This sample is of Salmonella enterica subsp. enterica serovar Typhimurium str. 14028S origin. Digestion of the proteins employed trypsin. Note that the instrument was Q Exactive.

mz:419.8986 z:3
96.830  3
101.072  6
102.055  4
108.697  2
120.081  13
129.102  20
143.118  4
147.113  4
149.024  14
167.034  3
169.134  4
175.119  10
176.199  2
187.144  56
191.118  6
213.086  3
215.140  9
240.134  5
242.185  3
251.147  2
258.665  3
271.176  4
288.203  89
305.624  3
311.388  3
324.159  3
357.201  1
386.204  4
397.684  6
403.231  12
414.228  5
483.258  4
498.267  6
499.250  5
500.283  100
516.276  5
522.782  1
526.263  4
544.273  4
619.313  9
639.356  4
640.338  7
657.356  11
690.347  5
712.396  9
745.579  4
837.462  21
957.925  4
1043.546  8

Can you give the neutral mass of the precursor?
1256.674 Da, which is the difference m/z − 1.00728 multiplied by 3.

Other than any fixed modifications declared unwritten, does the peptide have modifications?
Negative.

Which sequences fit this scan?
TLKEQGTPDIR
Match probability: 99%

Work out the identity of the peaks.
y1+ (175.119), y2+ (288.203), y3+ (403.231), y4+ (500.283), y9+ (1043.546), b2+ (215.140), b6+ (657.356), y2-NH3+ (271.176), y3-NH3+ (386.204), y4-NH3+ (483.258), a2+ (187.144), precursor-NH3+++ (414.228), int. PD (213.086), int. LK (242.185), immonium Q (101.072), immonium E (102.055)